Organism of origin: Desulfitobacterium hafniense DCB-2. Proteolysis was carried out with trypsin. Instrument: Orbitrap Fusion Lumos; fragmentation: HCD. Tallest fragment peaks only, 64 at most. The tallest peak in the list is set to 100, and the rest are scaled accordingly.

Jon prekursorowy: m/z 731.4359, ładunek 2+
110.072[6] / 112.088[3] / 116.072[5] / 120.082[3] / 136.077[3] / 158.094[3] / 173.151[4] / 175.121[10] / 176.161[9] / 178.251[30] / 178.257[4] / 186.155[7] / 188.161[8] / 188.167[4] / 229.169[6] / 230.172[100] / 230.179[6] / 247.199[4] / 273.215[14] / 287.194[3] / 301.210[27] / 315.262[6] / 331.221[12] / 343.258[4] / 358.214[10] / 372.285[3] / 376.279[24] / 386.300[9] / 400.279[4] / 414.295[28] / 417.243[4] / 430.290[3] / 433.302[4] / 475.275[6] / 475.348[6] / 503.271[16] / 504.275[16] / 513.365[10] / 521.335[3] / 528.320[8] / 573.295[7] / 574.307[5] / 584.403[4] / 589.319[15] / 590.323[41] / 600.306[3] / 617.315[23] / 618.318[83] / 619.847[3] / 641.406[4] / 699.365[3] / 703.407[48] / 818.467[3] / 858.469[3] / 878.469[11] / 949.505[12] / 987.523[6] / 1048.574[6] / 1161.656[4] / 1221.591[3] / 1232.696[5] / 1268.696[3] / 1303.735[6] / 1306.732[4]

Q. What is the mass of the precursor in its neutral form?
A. (m/z − 1.00728) × 2 = 1460.857 Da.

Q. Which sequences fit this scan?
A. [TMT6plex]-ALVAGGC[Carbamidomethyl]EVK[TMT6plex], probability 0.99

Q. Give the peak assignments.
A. cleaved tag = 230.172 | a(1)+ = 273.215 | b(1)+ = 301.210 | y(1)+ = 376.279 | a(2)+ = 386.300 | b(2)+ = 414.295 | y(2)+ = 475.348 | b(3)+ = 513.365 | b(4)+ = 584.403 | y(6)+ = 878.469 | y(7)+ = 949.505 | b(8)+ = 987.523 | y(8)+ = 1048.574 | y(9)+ = 1161.656

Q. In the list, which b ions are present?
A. b1, b2, b3, b4 and b8.